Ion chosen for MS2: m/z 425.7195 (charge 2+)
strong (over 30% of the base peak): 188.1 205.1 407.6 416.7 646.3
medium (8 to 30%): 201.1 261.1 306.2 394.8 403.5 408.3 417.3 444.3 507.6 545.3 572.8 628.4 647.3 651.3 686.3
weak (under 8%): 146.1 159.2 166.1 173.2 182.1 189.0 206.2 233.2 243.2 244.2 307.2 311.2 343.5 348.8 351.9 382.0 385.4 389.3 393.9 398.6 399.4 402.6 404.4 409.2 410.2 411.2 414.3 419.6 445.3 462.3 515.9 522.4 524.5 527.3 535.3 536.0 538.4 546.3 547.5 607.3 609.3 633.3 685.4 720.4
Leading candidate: KDSITTW
Confidence: almost certain
Modifications: none; Molecular formula: C38H59N9O13; Theoretical neutral mass: 849.4232 Da; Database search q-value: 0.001; Measured neutral mass: 849.424 Da; Order taken from the database: K1-D2, S3-I4
Assignments:
- 205.1: y1
- 306.2: y2
- 607.3: y5
- 244.2: b2
- 444.3: b4
- 545.3: b5
- 646.3: b6
- 188.1: y1-NH3
- 389.3: y3-H2O
- 527.3: b5-H2O
- 628.4: b6-H2O
- 416.7: prec-H2O++
- 159.2: imm. W
- 445.3: b4 isotope
- 546.3: b5 isotope
- 647.3: b6 isotope

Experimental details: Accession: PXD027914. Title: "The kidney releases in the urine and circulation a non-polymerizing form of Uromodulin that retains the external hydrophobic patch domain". The material is from Homo sapiens. Sample details: method: Orbitrap Fusion Lumos, chymotrypsin digest, CID. Digestion was done with chymotrypsin. Fragmentation used: CID. Fragment m/z values are accurate only to about 0.5.